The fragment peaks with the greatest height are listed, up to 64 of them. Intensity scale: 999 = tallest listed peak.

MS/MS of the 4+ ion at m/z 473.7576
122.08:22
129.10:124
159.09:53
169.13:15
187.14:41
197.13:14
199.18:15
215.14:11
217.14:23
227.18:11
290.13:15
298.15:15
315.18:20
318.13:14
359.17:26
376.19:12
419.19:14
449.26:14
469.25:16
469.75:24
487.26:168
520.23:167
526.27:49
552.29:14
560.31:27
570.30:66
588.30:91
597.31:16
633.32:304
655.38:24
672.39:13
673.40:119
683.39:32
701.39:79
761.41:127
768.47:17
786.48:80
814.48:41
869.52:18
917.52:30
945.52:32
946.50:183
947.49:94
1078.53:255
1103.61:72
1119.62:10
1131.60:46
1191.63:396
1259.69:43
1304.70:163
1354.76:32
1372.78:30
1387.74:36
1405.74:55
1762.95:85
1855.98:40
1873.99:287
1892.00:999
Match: SRDKTIIMWKLTRDE - 99%
Modifications: none; Monoisotopic mass: 1890.9986 Da; Error: +1.4 ppm; Backbone bonds with an ion: 10 of 14; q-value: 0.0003; Order taken from the database: S1-D3, R13-E15
Annotation: 159.09 [imm(W)], 187.14 [int. TI-CO], 197.13 [int. TI-H2O], 199.18 [int. II-CO], 215.14 [int. TI], 227.18 [int. II], 290.13 [int. MW-CO], 315.18 [int. WK], 318.13 [int. MW], 359.17 [b3], 419.19 [y3], 469.25 [y11^3], 487.26 [b4], 520.23 [y4], 560.31 [a5], 570.30 [b5-H2O], 588.30 [b5], 633.32 [y5], 673.40 [a6], 683.39 [b6-H2O], 701.39 [b6], 761.41 [y6], 786.48 [a7], 814.48 [b7], 917.52 [a8], 945.52 [b8], 946.50 [precursor^2], 947.49 [y7], 1078.53 [y8], 1103.61 [a9], 1131.60 [b9], 1259.69 [b10], 1304.70 [y10], 1354.76 [b11-H2O], 1372.78 [b11], 1387.74 [y11-H2O], 1405.74 [y11], 1892.00 [precursor]

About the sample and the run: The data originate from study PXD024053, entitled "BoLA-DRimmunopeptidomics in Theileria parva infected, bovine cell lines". The biological material was derived from Bos taurus. Immunopeptidomics of Theileria parva-infected bovine lymphocyte cell lines with defined BoLA genotypes, to identify parasite peptides presented by BoLA-I and BoLA-DR as candidate T-cell antigens. These runs hold BoLA-DR (ILA-21) eluted peptides from individual cell lines, split into pooled odd and even HPLC fractions. No digest: the peptides were measured without adding a protease.